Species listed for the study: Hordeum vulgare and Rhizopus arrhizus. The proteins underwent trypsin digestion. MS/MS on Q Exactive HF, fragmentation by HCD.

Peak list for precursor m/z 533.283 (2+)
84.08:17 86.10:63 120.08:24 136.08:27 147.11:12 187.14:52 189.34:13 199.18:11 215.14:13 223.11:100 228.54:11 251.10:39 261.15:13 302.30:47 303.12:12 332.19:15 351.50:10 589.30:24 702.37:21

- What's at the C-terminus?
  Lysine, i.e. K.

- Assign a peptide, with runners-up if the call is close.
  SYLIEQAGGK
ID confidence: 0.99

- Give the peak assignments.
  84.08 → imm K-NH3
86.10 → imm L/I
136.08 → imm Y
147.11 → y1+
223.11 → a2+
251.10 → b2+
261.15 → y3+
332.19 → y4+
589.30 → y6+
702.37 → y7+

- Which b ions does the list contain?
  b2.

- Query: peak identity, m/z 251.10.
  It is b2+ at m/z 251.10: the first 2 residues (SY), charge 1+.